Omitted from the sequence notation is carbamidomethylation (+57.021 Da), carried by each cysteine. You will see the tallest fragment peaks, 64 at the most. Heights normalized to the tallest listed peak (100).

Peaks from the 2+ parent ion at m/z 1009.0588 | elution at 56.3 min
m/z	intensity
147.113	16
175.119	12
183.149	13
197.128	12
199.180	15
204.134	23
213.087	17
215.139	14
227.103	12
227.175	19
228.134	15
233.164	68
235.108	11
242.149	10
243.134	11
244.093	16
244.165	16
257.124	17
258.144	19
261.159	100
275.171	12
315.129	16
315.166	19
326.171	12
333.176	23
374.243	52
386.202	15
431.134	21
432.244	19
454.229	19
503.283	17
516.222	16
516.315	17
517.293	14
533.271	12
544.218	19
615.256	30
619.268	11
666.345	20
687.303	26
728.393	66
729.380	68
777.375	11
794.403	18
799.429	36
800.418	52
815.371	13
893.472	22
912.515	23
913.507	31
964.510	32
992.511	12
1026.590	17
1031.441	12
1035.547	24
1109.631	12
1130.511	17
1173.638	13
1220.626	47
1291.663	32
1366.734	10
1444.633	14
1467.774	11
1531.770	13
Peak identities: 147.113 y1+, 275.171 y2+, 516.315 y4+, 728.393 y6+, 799.429 y7+, 912.515 y8+, 261.159 b2+, 374.243 b3+, 992.511 b9+, 258.144 y2-NH3+, 386.202 y3-NH3+, 233.164 a2+, 964.510 a9+, 326.171 internal PDL, 454.229 internal PDLQ
Matches: {"FIILTDAAM(ox)IIAPDLQQK": "firm"}
Monoisotopic mass: 2016.0966 Da; Explained intensity: 35%; Protein: Phosphate butyryltransferase (ptb2, B5YA15); Position in protein: 136-153; Protein's organism: Coprothermobacter proteolyticus; Measured neutral mass: 2016.103 Da; Residues whose order the peaks leave open: F1-I2, L4-M9, P13-D14, L15-Q16

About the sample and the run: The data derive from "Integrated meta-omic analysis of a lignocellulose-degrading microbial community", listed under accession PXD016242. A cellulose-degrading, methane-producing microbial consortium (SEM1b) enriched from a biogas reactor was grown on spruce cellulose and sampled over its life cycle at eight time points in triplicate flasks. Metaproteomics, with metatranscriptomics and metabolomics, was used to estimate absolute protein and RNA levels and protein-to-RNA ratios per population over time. Conditions of this sample: organism: SEM1b microbial consortium (Ruminiclostridium thermocellum, Coprothermobacter proteolyticus, Methanothermobacter thermautotrophicus and others); material: cells from culture; medium: spruce cellulose medium; time: 13 h. enzyme=trypsin. The measurements used Q Exactive as the mass spectrometer and HCD for fragmentation.